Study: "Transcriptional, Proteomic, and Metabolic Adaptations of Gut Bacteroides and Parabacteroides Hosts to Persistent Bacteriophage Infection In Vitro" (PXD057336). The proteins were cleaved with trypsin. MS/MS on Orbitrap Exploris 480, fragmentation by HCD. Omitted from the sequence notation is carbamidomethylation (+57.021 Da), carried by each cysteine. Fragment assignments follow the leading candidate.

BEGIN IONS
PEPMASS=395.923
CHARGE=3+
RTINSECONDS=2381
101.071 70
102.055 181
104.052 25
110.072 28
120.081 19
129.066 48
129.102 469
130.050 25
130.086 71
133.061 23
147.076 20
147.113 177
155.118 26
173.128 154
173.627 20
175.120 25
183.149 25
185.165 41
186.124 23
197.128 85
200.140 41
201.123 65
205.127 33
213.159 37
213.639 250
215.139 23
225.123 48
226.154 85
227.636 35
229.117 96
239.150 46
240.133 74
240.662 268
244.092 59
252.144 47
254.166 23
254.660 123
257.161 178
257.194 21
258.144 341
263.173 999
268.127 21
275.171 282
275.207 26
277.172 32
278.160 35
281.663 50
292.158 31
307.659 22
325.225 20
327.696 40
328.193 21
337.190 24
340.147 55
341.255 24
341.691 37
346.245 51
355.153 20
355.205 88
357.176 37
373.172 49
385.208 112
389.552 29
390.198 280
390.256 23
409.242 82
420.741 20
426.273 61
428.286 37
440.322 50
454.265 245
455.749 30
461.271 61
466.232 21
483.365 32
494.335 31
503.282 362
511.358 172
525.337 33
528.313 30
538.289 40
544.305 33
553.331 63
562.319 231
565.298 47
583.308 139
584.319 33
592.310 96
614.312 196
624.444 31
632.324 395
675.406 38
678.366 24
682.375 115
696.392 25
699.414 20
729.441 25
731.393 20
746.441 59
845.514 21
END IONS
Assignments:
129.102 → y(1)-18
130.086 → y(1)-17
147.113 → y(1)
173.627 → y(3)^2
275.207 → y(2)
281.663 → y(5)^2
341.255 → b(3)
346.245 → y(3)
440.322 → b(4)
461.271 → y(4)
483.365 → a(5)
494.335 → b(5)-17
511.358 → b(5)
544.305 → y(5)-18
562.319 → y(5)
624.444 → b(6)
675.406 → y(6)
746.441 → y(7)
845.514 → y(8)
Proposed peptides: {"KVIVAITDAKK": "90%"}
PTMs: none
Chemical formula: C54H100N14O15
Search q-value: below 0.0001
From protein: Glucose-6-phosphate isomerase (pgi, A0A6N2VQ30)
Location: 169-179
Taxon: Bacteroides intestinalis
Observed mass: 1184.747 Da